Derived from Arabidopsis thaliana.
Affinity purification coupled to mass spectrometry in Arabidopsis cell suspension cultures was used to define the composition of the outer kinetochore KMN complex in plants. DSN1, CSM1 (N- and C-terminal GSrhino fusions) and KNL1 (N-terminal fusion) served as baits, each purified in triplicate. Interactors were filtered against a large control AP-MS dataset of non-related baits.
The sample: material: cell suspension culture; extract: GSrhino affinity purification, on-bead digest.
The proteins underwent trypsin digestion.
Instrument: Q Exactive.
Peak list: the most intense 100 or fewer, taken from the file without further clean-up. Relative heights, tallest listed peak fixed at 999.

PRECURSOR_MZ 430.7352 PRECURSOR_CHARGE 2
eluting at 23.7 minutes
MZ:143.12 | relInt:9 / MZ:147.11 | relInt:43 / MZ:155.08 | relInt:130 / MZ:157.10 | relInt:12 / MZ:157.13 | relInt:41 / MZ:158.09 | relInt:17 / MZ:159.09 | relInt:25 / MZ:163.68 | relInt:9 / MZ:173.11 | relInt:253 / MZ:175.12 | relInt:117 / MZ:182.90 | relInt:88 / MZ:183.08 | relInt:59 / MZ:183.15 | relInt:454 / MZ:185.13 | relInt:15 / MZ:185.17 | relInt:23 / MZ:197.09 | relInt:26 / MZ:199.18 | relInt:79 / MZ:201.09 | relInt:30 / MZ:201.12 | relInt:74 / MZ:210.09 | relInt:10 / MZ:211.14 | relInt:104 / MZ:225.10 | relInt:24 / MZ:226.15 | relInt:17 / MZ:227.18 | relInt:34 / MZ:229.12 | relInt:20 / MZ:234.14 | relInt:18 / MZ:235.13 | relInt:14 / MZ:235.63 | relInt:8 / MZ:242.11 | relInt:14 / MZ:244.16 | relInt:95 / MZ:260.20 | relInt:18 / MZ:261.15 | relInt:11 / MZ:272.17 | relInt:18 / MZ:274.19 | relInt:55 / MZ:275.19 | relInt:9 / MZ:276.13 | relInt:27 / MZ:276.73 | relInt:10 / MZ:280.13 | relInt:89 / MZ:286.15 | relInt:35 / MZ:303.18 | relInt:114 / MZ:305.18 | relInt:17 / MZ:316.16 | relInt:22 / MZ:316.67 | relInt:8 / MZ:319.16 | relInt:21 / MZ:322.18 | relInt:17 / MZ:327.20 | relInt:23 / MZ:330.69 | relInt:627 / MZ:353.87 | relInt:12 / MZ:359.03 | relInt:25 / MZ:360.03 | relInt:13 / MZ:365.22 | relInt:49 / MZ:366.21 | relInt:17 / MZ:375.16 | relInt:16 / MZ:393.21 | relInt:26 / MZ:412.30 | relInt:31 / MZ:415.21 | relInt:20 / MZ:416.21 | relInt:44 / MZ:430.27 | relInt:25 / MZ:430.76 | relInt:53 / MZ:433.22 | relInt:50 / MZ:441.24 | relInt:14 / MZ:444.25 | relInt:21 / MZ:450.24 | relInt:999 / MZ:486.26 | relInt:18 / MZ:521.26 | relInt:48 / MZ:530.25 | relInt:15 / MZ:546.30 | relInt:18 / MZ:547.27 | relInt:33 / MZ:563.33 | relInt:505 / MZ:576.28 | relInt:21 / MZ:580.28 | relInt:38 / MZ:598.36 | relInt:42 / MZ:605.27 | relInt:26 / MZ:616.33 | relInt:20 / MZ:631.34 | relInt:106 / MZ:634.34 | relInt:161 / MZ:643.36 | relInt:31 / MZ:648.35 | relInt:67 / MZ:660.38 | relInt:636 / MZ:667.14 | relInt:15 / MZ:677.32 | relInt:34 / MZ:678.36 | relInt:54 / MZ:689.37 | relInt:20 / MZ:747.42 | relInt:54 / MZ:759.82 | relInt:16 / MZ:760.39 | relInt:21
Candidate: EAPIFQR (99%)
Modified residues: none
Calculated monoisotopic mass: 859.4552 Da
Precursor error: +0.7 ppm
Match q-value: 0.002
Neutral mass: 859.456 Da
Order taken from the database: none
What each peak is: 158.09 y1-NH3, 175.12 y1, 183.08 b2-H2O, 183.15 PI-CO internal, 201.09 b2, 211.14 PI internal, 276.13 FQ internal, 280.13 b3-H2O, 286.15 y2-NH3, 303.18 y2, 322.18 y5-NH3++, 330.69 y5++, 366.21 y6++, 393.21 b4-H2O, 433.22 y3-NH3, 450.24 y3, 546.30 y4-NH3, 563.33 y4, 643.36 y5-NH3, 660.38 y5